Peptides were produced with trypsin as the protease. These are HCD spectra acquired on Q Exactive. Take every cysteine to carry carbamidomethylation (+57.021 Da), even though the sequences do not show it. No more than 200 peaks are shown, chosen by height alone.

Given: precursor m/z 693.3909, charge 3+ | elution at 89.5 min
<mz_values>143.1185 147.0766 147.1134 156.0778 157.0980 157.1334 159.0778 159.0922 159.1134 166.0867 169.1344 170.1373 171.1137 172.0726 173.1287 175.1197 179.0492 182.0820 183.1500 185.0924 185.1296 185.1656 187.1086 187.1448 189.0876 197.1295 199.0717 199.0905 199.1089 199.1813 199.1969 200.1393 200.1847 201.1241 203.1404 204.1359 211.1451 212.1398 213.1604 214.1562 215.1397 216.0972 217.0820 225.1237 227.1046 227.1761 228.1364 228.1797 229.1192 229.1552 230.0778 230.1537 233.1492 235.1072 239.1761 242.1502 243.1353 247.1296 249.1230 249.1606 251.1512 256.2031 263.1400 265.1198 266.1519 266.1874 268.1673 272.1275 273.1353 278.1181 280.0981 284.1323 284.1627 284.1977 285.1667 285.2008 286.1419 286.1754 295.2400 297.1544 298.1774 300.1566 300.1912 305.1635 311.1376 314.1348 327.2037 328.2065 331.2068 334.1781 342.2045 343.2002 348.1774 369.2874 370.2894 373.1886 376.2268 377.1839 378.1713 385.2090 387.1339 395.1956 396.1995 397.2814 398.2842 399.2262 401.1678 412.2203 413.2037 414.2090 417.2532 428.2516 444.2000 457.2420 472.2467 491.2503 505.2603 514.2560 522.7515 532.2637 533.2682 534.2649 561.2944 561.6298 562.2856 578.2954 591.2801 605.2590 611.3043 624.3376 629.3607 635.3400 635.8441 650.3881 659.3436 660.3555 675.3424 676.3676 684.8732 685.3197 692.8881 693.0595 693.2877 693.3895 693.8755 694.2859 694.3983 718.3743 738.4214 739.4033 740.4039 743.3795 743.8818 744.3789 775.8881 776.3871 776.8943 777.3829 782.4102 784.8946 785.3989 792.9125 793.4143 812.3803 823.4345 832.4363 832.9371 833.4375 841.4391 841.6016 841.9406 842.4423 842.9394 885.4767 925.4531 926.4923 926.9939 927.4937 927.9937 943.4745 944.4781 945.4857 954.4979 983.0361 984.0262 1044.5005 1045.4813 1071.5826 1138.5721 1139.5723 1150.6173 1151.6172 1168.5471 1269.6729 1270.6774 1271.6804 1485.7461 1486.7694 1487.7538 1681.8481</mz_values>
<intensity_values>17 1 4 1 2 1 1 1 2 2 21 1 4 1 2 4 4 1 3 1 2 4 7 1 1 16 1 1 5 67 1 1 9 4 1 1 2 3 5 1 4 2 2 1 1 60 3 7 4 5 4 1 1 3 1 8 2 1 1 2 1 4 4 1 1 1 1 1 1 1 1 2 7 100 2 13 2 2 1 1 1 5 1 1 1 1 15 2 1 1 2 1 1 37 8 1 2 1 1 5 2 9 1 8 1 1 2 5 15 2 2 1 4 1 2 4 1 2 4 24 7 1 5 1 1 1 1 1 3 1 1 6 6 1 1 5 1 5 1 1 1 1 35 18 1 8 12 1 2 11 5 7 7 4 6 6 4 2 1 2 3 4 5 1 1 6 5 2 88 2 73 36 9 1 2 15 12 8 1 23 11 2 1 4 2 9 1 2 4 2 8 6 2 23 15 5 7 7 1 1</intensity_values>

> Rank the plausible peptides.
ILGIPVSEPTKPGEKPSTDL - 99%

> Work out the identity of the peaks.
247.1296 = y2, 348.1774 = y3, 532.2637 = y5, 660.3555 = y6, 943.4745 = y9, 472.2467 = y9++, 1269.6729 = y12, 635.3400 = y12++, 1485.7461 = y14, 743.3795 = y14++, 792.9125 = y15++, 841.4391 = y16++, 926.4923 = y18++, 983.0361 = y19++, 227.1761 = b2, 284.1977 = b3, 397.2814 = b4, 229.1192 = y2-H2O, 514.2560 = y5-H2O, 578.2954 = y11-NH3++, 832.4363 = y16-H2O++, 266.1874 = b3-H2O, 199.1813 = a2, 256.2031 = a3, 369.2874 = a4, 693.3895 = precursor+++, 143.1185 = internal LG-CO, 157.0980 = internal PS-CO, 159.1134 = internal VS-CO, 169.1344 = internal PV-CO, 171.1137 = internal LG, 183.1500 = internal IP-CO, 185.0924 = internal PS, 187.1086 = internal VS, 189.0876 = internal ST, 197.1295 = internal PV, 199.0717 = internal SE-H2O, 199.1089 = internal PT, 211.1451 = internal IP, 217.0820 = internal SE, 227.1046 = internal EP, 266.1519 = internal PVS-H2O, 268.1673 = internal GIP, 284.1627 = internal PVS, 286.1419 = internal PST, 314.1348 = internal SEP, 327.2037 = internal PTK, 401.1678 = internal PSTD, 412.2203 = internal KPGE, 413.2037 = internal PVSE, 611.3043 = internal PVSEPT, 170.1373 = internal PV-CO M+1, 200.1847 = a2 M+1, 228.1797 = b2 M+1, 285.1667 = internal PVS M+1, 285.2008 = b3 M+1, 328.2065 = internal PTK M+1, 370.2894 = a4 M+1, 398.2842 = b4 M+1, 414.2090 = internal PVSE M+1, 533.2682 = y5 M+1, 635.8441 = y12++ M+1, 743.8818 = y14++ M+1, 744.3789 = y14++ M+2, 793.4143 = y15++ M+1, 832.9371 = y16-H2O++ M+1, 833.4375 = y16-H2O++ M+2, 841.9406 = y16++ M+1, 842.4423 = y16++ M+2, 842.9394 = y16++ M+3, 926.9939 = y18++ M+1, 927.4937 = y18++ M+2, 927.9937 = y18++ M+3, 944.4781 = y9 M+1, 945.4857 = y9 M+2, 1270.6774 = y12 M+1, 1271.6804 = y12 M+2